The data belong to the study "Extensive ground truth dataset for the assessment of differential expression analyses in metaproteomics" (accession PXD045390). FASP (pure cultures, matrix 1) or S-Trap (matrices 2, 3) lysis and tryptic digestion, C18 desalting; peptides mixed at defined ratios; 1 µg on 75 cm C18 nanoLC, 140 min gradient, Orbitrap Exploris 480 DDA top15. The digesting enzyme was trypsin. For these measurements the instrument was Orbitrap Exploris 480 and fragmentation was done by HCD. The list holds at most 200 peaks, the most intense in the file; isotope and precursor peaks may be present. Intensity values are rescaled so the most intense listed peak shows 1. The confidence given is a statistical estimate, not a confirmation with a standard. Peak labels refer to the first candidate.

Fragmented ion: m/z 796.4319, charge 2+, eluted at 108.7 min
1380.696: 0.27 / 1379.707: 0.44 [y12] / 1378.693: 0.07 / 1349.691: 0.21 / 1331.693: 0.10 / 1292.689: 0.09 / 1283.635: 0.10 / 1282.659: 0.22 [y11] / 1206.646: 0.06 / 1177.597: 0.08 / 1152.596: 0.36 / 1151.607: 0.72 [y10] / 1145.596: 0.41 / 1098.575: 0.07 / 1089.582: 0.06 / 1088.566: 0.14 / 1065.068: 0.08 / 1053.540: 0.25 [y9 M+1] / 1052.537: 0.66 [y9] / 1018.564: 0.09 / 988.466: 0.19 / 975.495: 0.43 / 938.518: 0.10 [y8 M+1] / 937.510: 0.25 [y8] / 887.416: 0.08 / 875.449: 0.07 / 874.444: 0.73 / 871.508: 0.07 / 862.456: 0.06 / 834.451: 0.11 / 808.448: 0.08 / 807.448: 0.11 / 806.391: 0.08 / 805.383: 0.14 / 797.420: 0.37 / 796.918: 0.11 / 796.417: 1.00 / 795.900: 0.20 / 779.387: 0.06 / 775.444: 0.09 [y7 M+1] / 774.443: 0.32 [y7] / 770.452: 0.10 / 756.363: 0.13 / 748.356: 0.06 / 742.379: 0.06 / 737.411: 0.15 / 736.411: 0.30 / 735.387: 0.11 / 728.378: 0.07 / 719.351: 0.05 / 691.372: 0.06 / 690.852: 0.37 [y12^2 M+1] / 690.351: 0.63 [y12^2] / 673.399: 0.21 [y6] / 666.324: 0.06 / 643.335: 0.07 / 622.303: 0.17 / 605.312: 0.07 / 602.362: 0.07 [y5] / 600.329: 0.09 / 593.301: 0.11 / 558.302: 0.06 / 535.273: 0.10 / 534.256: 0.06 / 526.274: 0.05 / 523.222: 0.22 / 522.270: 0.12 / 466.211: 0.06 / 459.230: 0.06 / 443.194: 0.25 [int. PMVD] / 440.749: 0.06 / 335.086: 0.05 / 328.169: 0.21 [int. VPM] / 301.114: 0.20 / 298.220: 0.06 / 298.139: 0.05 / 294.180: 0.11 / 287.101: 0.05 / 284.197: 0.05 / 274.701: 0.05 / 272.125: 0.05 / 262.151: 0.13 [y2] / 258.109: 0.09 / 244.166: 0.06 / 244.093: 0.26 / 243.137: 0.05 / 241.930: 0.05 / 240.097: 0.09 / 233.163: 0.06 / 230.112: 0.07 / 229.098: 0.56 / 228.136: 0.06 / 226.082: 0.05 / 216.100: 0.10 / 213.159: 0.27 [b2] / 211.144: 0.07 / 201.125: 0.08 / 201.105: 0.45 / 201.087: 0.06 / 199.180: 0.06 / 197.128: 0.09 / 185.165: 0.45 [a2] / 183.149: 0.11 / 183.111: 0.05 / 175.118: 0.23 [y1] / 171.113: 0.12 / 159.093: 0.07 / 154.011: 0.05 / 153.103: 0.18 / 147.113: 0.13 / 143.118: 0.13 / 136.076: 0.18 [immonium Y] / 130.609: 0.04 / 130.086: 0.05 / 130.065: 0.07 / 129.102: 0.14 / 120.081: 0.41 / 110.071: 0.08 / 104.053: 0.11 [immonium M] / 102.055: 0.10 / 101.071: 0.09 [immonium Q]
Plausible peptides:
* IVPMVDYTAQLVSR (prob. 0.99)
Modifications: none
Formula: C71H118N18O21S
Theoretical neutral mass: 1590.8440 Da
Intensity explained: 32%
Bond coverage: 10 of 13
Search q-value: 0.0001
Precursor neutral mass: 1590.849 Da
Order not shown by the fragments: I1-V2, Q10-V12
Likely interfering peptide: NEGFGLTPLEAMASR (2+, m/z 796.89): 244.09 b2, 301.11 b3, 874.44 y8, 975.50 y9, 1145.60 y11, 1349.69 y13